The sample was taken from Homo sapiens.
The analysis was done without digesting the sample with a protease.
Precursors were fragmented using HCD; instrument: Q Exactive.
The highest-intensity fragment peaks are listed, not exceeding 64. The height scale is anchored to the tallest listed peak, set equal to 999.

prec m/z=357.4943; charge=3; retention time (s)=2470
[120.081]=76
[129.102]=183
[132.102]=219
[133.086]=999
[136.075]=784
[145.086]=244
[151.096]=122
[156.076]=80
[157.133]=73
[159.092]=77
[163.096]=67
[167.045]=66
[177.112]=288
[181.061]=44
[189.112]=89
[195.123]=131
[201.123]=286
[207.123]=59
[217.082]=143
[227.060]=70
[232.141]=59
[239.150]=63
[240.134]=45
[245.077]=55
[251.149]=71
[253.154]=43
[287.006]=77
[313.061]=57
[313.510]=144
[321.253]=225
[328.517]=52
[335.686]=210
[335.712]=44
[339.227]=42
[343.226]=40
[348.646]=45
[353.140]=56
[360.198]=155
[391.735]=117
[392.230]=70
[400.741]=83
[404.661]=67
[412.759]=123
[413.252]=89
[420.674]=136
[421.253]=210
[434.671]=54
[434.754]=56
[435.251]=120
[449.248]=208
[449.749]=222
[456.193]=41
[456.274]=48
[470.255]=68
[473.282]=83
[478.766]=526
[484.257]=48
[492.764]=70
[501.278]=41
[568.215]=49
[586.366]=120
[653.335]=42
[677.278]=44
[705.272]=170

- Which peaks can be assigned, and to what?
  * 132.10 = y1+
* 245.08 = b2+
* 568.22 = b4+
* 705.27 = b5+
* 353.14 = b5++
* 434.67 = b6++
* 217.08 = a2+
* 677.28 = a5+
* 136.08 = Y immonium
* 159.09 = W immonium

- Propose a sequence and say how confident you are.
  DEWHHYAL, 0.95

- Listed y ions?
  y1.